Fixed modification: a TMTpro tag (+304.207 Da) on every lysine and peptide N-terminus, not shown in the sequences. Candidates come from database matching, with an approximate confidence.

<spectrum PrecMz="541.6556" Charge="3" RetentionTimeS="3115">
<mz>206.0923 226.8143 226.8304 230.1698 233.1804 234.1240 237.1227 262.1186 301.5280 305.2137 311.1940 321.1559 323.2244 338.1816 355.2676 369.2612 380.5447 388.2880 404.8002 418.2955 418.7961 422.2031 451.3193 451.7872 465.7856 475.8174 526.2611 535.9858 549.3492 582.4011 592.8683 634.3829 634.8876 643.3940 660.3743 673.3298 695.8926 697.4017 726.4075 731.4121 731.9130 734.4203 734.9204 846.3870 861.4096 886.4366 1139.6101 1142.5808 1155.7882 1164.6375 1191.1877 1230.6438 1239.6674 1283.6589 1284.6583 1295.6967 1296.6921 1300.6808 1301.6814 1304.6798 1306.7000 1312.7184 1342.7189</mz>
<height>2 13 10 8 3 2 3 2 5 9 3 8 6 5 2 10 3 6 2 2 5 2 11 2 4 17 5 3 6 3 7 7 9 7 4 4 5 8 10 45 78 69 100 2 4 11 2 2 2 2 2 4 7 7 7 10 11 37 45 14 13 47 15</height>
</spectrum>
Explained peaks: 338.1816: y(2) +YR; 526.2611: y(4) +ST; 673.3298: y(5) +F; 886.4366: y(7) +VN; 369.2612: b(1)²⁺ +K; 418.7961: b(2)²⁺ +V; 475.8174: b(3)²⁺ +N; 549.3492: b(4)²⁺ +F; 592.8683: b(5)²⁺ +S; 643.3940: b(6)²⁺ +T; 321.1559: y(2)-NH3; 422.2031: y(3)-NH3; 634.3829: b(6)-H2O²⁺; 305.2137: cleaved tag; 634.8876: b(6)-H2O²⁺ 13C
Match: KVNFSTYR (confidence 0.90)
Mods: only the fixed ones; Molecular formula: C62[13C]14H121N15[15N]4O19; Calculated monoisotopic mass: 1621.9437 Da; Matched intensity: 15%; Cleavages seen: 6 of 7; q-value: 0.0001; Protein match: Glutathione peroxidase (bsaA, Q6MLR0); Location: 71-78; Neutral mass: 1621.945 Da; Residues whose order the peaks leave open: Y7-R8

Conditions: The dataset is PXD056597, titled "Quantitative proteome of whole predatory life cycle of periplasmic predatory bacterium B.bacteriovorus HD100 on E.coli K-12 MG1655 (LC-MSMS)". Sample: Bdellovibrio bacteriovorus HD100. enzyme=trypsin. The mass spectrometer used for acquisition was Orbitrap Fusion Lumos.